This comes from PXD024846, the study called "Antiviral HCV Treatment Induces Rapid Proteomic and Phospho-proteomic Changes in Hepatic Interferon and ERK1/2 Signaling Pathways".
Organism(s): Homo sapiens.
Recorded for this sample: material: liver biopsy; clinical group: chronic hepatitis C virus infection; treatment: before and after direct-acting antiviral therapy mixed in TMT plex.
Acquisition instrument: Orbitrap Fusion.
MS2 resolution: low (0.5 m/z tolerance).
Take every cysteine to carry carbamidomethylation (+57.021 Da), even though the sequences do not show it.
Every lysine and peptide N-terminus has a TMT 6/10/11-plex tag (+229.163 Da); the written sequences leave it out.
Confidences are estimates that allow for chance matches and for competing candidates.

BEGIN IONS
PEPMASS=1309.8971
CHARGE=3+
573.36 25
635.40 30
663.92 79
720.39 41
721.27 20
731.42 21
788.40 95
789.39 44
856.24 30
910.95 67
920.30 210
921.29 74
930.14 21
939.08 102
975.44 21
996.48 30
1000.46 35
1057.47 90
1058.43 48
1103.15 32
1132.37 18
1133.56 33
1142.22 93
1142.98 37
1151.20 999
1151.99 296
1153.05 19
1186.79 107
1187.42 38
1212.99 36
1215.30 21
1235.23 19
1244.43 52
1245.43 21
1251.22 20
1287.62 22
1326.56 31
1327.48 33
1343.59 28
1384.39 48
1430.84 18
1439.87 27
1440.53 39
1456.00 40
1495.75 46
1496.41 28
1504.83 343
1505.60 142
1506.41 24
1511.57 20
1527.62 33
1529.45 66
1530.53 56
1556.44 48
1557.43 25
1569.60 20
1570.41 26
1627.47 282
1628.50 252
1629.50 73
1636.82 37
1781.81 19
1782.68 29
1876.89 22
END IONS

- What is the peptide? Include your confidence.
  GGGGDM[Oxidation]AEPS[Phospho]EAGDAPPDDGPPGELGPDGPDGPEEK
Posterior probability: 99%
Other possibilities: nothing close

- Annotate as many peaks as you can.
  * 731.42 = y4
* 788.40 = y5
* 1000.46 = y7
* 1057.47 = y8
* 635.40 = y10 2+
* 1326.56 = y11
* 663.92 = y11 2+
* 1876.89 = y17
* 939.08 = y17 2+
* 996.48 = y18 2+
* 1151.20 = y21 2+
* 1186.79 = y22 2+
* 1504.83 = y28 2+
* 920.30 = b8
* 1384.39 = b12
* 1556.44 = b14
* 1627.47 = b15
* 1142.22 = y21-H2O 2+
* 1343.59 = b13-H3PO4
* 1529.45 = b15-H3PO4
* 789.39 = y5 iso1
* 921.29 = b8 iso1
* 1058.43 = y8 iso1
* 1530.53 = b15-H3PO4 iso1
* 1557.43 = b14 iso1
* 1628.50 = b15 iso1